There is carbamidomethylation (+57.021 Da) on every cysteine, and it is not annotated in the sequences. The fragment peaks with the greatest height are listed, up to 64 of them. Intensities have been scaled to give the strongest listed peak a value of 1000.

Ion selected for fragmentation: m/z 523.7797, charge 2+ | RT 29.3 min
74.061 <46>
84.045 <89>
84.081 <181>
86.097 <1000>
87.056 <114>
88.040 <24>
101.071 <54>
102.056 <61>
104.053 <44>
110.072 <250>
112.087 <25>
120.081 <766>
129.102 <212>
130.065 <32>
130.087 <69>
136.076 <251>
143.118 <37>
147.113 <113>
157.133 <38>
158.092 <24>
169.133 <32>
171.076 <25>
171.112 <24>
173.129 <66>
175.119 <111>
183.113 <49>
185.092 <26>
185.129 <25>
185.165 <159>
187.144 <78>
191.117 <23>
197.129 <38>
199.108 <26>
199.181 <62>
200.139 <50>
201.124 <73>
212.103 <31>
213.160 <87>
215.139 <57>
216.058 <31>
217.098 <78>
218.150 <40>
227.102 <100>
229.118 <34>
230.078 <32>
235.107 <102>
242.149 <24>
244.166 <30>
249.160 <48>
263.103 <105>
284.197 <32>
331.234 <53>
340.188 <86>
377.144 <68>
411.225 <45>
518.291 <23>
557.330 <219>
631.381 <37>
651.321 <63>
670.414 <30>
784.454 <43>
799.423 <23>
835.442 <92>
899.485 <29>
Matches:
  FDNLPELAK (confident)
PTMs: none
Chemical formula: C48H75N11O15
Theoretical neutral mass: 1045.5444 Da
Intensity explained: 64%
Bonds covered: 7 of 8
From protein: protein-serine/threonine phosphatase (EmuJ_001151300, A0A068YFZ7)
Species: Echinococcus multilocularis
Matched peaks:
  84.045 imm E-H2O
  84.081 imm K-NH3
  86.097 imm L/I
  87.056 imm N
  88.040 imm D
  102.056 imm E
  120.081 imm F
  129.102 y1-H2O
  130.087 y1-NH3
  147.113 y1
  157.133 internal LA-CO
  185.129 internal LA
  199.108 internal PE-CO
  200.139 y2-H2O
  201.124 y2-NH3
  218.150 y2
  227.102 internal PE
  230.078 internal DN
  235.107 a2
  263.103 b2
  331.234 y3
  340.188 internal LPE
  377.144 b3
  411.225 internal PELA
  557.330 y5
  670.414 y6
  784.454 y7
  899.485 y8

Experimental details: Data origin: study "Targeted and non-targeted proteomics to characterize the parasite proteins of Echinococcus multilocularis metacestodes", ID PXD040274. The analysed material came from Echinococcus multilocularis. Vesicle tissue lysed in 8 M urea, reduced, alkylated, short SDS-PAGE, lane cut into five slices, in-gel trypsin digestion; nanoLC C18 40-min gradient on Q Exactive, data-dependent top-10 label-free acquisition. Conditions of this sample: material: metacestode vesicle tissue; method: nanoLC C18, Q Exactive, data-dependent label-free. Peptides were generated by digestion with trypsin. Fragmented by HCD.